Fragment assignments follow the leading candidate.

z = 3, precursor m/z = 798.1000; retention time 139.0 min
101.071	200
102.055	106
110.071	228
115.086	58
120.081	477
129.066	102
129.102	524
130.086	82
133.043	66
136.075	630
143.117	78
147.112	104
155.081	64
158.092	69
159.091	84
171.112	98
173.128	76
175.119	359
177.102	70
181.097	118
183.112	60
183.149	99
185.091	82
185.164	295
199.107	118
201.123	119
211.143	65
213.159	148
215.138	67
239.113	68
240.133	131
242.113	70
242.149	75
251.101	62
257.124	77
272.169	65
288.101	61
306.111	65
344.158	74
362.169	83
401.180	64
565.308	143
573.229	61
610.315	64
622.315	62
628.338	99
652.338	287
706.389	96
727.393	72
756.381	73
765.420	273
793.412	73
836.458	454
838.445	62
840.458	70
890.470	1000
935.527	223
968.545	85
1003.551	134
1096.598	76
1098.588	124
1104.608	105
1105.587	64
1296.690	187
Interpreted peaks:
- y1 +R, 175.119
- y4 +YIN, 565.308
- y5 +S, 652.338
- y6 +L, 765.420
- y7 +A, 836.458
- y8 +V, 935.527
- y9 +Y, 1098.588
- y11 +PT, 1296.690
- b2 +VL, 213.159
- b6, 727.393
- b8 +LQ, 968.545
- b9 +Q, 1096.598
- y1-17, 158.092
- a2, 185.164
- internal-PTY-18, 344.158
- internal-PTY, 362.169
- immonium Q, 101.071
- immonium E, 102.055
- immonium Y, 136.075
Best match: VLEKQELQQPTYVALSYINR
Certainty: 0.99
Modified residues: none
Monoisotopic mass: 2391.2798 Da
Explained intensity: 41%
Bonds covered: 11 of 19
From protein: Juxtaposed with another zinc finger protein 1 (JAZF1, Q86VZ6)
Organism: Homo sapiens

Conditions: This sample is of Homo sapiens origin. Recorded for this sample: material: peripheral blood mononuclear cells; treatment: inflammatory stimulation plus dexamethasone; extract: nuclear proteins; method: Q Exactive LC-MS/MS. The protease here was trypsin. Fragmentation mode: HCD.